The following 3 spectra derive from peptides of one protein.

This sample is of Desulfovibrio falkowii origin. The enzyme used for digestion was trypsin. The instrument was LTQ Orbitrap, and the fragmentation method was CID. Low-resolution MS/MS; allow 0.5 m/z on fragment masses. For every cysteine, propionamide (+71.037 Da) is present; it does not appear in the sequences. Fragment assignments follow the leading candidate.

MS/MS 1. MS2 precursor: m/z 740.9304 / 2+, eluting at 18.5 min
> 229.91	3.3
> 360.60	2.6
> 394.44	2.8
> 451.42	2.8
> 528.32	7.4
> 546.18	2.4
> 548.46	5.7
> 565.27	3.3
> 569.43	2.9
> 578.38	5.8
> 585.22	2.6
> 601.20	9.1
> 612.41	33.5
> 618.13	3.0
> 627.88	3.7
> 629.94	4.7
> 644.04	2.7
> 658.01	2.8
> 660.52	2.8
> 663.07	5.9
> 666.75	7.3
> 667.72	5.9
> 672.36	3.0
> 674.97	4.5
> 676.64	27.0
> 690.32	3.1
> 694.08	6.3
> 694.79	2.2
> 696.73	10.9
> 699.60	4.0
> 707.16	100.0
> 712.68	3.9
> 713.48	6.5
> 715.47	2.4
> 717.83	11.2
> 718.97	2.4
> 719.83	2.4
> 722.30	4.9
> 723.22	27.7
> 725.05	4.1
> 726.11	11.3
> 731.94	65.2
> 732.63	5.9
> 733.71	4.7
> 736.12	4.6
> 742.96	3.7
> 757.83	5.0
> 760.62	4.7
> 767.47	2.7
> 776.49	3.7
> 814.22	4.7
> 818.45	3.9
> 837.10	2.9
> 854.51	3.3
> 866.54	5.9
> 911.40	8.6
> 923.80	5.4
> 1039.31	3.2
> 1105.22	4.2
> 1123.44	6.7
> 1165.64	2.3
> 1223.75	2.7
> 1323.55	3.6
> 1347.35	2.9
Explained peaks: 528.32 [y6] | 726.11 [y8] | 911.40 [y10] | 612.41 [y13^2] | 676.64 [y14^2] | 1123.44 [b11] | 229.91 [a2] | 731.94 [p-H2O^2]
Candidate sequences:
  EKPSKGQVVAVGPGK: 99%

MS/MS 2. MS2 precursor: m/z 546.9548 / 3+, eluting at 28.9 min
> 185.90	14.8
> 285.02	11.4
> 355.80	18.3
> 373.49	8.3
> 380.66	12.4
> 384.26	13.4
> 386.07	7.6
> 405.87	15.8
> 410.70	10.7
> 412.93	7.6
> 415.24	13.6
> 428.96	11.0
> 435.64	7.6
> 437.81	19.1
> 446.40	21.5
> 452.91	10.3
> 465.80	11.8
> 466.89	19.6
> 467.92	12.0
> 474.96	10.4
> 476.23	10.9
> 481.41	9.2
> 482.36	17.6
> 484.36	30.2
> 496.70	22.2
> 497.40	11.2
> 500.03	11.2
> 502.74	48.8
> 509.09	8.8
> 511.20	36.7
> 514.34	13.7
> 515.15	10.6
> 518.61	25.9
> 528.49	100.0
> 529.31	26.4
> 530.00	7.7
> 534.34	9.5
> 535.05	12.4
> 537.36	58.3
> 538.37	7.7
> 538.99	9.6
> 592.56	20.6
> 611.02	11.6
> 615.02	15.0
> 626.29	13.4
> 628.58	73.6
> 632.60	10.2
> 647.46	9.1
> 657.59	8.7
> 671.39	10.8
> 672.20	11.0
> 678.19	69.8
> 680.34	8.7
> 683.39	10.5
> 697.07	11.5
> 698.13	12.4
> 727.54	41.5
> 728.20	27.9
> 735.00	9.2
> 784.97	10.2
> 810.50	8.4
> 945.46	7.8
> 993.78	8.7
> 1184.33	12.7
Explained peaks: 647.46 [y6] | 437.81 [y8^2] | 628.58 [y13^2] | 678.19 [y14^2] | 727.54 [y15^2] | 185.90 [b2] | 285.02 [b3] | 384.26 [b4] | 496.70 [b11^2] | 537.36 [b6-NH3] | 538.37 [b6-NH3 iso1]
Candidate sequences:
  GQVVAVGPGKVGDNGER: 99%

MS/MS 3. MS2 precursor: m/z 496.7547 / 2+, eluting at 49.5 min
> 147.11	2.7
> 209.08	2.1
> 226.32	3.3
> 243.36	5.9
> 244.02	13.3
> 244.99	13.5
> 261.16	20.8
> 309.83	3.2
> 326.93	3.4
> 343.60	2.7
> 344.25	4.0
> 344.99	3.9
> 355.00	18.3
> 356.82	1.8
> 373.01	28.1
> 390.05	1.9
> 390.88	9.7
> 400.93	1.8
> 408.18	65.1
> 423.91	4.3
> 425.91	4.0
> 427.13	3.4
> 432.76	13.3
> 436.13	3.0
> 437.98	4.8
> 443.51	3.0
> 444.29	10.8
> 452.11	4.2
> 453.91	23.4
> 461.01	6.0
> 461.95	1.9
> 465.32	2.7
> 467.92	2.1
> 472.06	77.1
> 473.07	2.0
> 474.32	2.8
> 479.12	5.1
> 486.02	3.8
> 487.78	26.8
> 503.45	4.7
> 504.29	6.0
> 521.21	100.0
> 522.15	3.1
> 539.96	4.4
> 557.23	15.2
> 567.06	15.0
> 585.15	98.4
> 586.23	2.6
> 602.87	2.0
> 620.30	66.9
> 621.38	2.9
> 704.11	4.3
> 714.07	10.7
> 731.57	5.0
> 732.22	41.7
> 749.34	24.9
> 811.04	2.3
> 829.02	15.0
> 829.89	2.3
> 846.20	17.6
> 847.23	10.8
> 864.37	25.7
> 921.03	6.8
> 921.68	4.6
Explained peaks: 147.11 [y1] | 408.18 [y3] | 521.21 [y4] | 620.30 [y5] | 749.34 [y6] | 864.37 [y7] | 432.76 [y7^2] | 244.02 [b3] | 373.01 [b4] | 472.06 [b5] | 585.15 [b6] | 732.22 [b7] | 846.20 [b8] | 390.05 [y3-H2O] | 504.29 [y4-NH3] | 355.00 [b4-H2O] | 557.23 [a6] | 261.16 [y2 or y4^2] | 487.78 [p-H2O^2] | 473.07 [b5 iso1] | 522.15 [y4 iso1] | 586.23 [b6 iso1] | 621.38 [y5 iso1] | 847.23 [b8 iso1]
Candidate sequences:
  AGDEVLFNK: 99%

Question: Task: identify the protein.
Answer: Co-chaperonin GroES (groES, A0ABQ0E6B4).

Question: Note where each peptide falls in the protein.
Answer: EKPSKGQVVAVGPGK (33-47), GQVVAVGPGKVGDNGER (38-54), AGDEVLFNK (61-69).

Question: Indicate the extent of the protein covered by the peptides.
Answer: Covered: 31 of 95 residues = 33%.